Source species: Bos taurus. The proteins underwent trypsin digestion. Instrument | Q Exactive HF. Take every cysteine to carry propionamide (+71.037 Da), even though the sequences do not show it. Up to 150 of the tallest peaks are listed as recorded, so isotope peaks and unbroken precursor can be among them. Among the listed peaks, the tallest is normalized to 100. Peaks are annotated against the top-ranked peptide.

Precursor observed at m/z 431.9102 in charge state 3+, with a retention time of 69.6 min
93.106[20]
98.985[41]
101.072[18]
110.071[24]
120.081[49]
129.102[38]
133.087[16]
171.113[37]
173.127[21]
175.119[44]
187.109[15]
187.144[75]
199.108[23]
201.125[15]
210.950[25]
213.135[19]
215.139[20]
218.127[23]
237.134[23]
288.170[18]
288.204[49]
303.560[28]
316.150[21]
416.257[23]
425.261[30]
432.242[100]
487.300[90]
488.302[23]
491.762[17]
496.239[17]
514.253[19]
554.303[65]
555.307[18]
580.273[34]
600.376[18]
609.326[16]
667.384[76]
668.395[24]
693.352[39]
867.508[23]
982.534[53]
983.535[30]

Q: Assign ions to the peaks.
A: 110.071 imm(H); 171.113 a2+; 173.127 SI-CO internal; 175.119 y1+; 187.144 TI-CO internal; 199.108 b2+; 201.125 SI internal; 213.135 y3++; 215.139 TI internal; 288.204 y2+; 316.150 IDS internal; 425.261 y3+; 491.762 y8++; 496.239 b5-H2O+; 514.253 b5+; 554.303 y4+; 555.307 y4+ isotope; 609.326 b6-H2O+; 667.384 y5+; 867.508 y7+; 982.534 y8+; 983.535 y8+ isotope

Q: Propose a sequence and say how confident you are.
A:
#1 PTIDSIIEHLR (prob. 0.99)